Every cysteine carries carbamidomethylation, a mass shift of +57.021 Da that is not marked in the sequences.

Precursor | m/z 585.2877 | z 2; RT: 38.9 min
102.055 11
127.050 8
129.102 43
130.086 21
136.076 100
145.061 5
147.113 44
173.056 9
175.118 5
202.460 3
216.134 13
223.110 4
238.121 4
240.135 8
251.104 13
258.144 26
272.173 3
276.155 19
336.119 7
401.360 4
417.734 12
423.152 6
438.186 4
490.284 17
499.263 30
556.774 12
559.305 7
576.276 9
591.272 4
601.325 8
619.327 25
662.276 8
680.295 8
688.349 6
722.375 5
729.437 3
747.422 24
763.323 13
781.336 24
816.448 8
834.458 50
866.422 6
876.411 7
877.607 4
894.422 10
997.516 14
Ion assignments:
y1 +K	147.113
y2 +E	276.155
y4 +TI	490.284
y5 +E	619.327
y6 +K	747.422
y7 +S	834.458
y7^2	417.734
y8 +Y	997.516
y8^2	499.263
y9^2 +D	556.774
b2 +GD	173.056
b3 +Y	336.119
b4 +S	423.152
b6 +KE	680.295
b7 +T	781.336
b8 +I	894.422
y1-18	129.102
y1-17	130.086
y2-18	258.144
y5-18	601.325
y7-18	816.448
b6-18	662.276
b7-18	763.323
b8-18	876.411
a2	145.061
a8	866.422
prec-18^2	576.276
int(SK)	216.134
int(YS-28)	223.110
int(YS)	251.104
imm E	102.055
imm Y	136.076
Putative peptide: GDYSKETIEK [0.99]
Formula: C50H80N12O20
Mass error: -0.3 ppm
Explained intensity: 90%
Taxon: Saccharomyces cerevisiae
Observed mass: 1168.561 Da
Residues the ladder does not order: none

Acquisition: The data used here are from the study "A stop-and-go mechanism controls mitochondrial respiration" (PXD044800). Species sampled: Saccharomyces cerevisiae. The study asks how assembly of respiratory complex IV and ATP synthase (complex V) is coordinated in yeast mitochondria, identifying the protein Mra1 as a brake on complex IV assembly. Mitochondria from wild-type and knockout yeast were analysed by complexome profiling (blue-native gel slices) and by differential label-free proteomics of triplicate mitochondrial preparations. Sample details: material: mitochondria. The digesting enzyme was trypsin. Recorded on Orbitrap Exploris 480.